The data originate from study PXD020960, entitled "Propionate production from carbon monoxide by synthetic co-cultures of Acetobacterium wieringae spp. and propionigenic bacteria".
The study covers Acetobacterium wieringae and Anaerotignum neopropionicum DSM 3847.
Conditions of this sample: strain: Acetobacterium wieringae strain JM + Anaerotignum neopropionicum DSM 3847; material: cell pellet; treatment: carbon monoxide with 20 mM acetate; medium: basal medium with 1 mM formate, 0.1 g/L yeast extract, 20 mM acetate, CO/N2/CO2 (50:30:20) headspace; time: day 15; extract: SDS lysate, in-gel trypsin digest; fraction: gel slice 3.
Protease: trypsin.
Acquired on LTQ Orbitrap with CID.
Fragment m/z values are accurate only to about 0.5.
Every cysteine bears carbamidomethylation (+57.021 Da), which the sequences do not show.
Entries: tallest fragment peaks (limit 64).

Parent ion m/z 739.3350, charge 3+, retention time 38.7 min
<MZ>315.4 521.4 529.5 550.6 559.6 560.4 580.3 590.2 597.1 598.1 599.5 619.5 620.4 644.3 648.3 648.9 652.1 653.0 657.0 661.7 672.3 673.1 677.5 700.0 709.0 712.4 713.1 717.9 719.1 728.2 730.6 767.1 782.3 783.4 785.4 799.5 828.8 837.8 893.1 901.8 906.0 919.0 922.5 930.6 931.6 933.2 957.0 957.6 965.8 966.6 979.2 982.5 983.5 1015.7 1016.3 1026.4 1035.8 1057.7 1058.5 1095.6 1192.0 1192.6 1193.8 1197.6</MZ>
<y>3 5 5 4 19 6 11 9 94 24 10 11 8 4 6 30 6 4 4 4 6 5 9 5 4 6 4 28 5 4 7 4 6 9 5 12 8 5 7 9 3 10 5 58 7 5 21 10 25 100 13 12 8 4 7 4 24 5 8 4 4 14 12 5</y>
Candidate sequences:
1) DAVAGETHEFTEM[+15.9949]YPDFLK [99%]
PTMs: oxidation on M13
Elemental formula: C99H142N22O34S
Calculated mass: 2214.9780 Da
Precursor mass error: +2.4 ppm
Explained intensity: 28%
Observed mass: 2214.983 Da
Order taken from the database: D1-A2, E6-T11, E12-M13, P15-F17
Fragment ions: 619.5 = y5+ | 1058.5 = y8+ | 901.8 = y14++ | 930.6 = y15++ | 965.8 = y16++ | 1015.7 = y17++ | 677.5 = y17+++ | 717.9 = b13++ | 799.5 = b14++ | 979.2 = b17++ | 1035.8 = b18++ | 957.0 = y16-H2O++